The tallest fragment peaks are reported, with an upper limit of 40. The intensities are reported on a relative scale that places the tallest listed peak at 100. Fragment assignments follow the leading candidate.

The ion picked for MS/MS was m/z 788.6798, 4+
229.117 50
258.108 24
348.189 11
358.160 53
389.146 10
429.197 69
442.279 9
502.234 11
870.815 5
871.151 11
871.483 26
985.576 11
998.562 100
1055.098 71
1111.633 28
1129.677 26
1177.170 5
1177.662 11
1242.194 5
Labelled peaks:
| m/z | ion |
|---|---|
| 998.562 | y17²⁺ |
| 1055.098 | y18²⁺ +L |
| 1111.633 | y19²⁺ +I |
| 1177.170 | y20²⁺ +M |
| 870.815 | y23³⁺ +GAE |
| 229.117 | b2 +DI |
| 358.160 | b3 +E |
| 429.197 | b4 +A |
| 258.108 | internal GAE |
| 389.146 | internal GAEM |
| 871.151 | y23³⁺ 13C |
| 871.483 | y23³⁺ 13C2 |
| 1177.662 | y20²⁺ 13C |
ID: DIEAIGAEMILGNTFHLWLRPGTEVIKK
Match probability: 0.90
Formula: C144H231N37O40S
Monoisotopic mass: 3150.6900 Da
Precursor mass error: +0.0 ppm
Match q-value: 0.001
Protein: Queuine tRNA-ribosyltransferase (tgt, Q88PL7)
Order not shown by the fragments: D1-I2, G6-E8, G12-K28

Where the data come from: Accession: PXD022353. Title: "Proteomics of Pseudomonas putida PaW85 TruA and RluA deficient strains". The analysed material came from Pseudomonas putida KT2440. Experimental condition: strain: PaW85 (KT2440 isogenic); material: whole cells; genotype: truA deletion; medium: M9 glucose + casamino acids; time: mid-log phase. Proteolysis: trypsin. Instrument = LTQ Orbitrap XL.